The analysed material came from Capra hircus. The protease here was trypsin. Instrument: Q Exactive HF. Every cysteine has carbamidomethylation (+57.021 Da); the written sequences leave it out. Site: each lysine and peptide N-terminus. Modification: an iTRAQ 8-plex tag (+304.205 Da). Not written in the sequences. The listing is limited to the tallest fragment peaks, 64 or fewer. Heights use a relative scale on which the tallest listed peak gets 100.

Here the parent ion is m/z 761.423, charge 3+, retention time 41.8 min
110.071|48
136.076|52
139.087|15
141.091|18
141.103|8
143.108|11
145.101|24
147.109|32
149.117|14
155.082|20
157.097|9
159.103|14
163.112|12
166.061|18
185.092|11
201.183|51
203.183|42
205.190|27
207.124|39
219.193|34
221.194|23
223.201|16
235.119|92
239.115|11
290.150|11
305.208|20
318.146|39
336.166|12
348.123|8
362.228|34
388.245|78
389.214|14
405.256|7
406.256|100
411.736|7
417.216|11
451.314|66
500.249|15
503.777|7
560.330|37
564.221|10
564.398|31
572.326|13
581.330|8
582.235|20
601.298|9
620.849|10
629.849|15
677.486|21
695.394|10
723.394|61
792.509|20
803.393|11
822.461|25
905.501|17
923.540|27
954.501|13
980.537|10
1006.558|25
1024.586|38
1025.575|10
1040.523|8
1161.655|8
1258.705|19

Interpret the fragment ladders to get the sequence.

Charge 3+ and m/z 761.423 put the neutral mass of the precursor at 2281.247 Da.

y series read C-terminus first; origin at water plus a proton (19.018):
y1 451.314: +432.296 = K(+304.21)
y2 564.398: +113.084 = L/I
y3 677.486: +113.088 = L/I
y4 792.509: +115.023 = D
y5 923.540: +131.031 = M
y6 1024.586: +101.046 = T
y7 1161.655: +137.069 = H
y8 1258.705: +97.050 = P
From the end of the y ladder to the whole peptide (MH+): 1023.55 = a gap, not read here

b ladder from the N-terminus, baseline proton = 1.007:
b1 406.256: +405.249 = T with the terminal +304.21
b3 560.330: +154.074 = perhaps G + P (order unknown)
b4 723.394: +163.064 = Y
b5 822.461: +99.067 = V

Given the precursor mass, the b ion at 822.461 and the y ion at 1258.705 break bonds that are 202.10 apart: perhaps A + M, or T + T (order unknown)

Result: T[154.074]YV[202.10]PHTMDLLK, incomplete where a mass is shown. I and L are not distinguished.

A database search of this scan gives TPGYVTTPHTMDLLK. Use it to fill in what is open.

Gap 154.074 -> PG (154.074)
Gap 202.10 -> TT (202.095)
The peptide's calculated mass is 2281.260 Da.

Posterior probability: 99%
Peak identities:
451.314  y1
564.398  y2
677.486  y3
792.509  y4
923.540  y5
1024.586  y6
1161.655  y7
581.330  y7^2+
1258.705  y8
406.256  b1
560.330  b3
723.394  b4
822.461  b5
803.393  b12^2+
388.245  y4-NH3^2+
572.326  y7-H2O^2+
620.849  y8-H2O^2+
905.501  b6-H2O
695.394  a4
155.082  internal PG
207.124  internal PH-CO
235.119  internal PH
336.166  internal TPH
348.123  internal TMD
582.235  internal PHTMD
110.071  imm(H)
136.076  imm(Y)
305.208  whole tag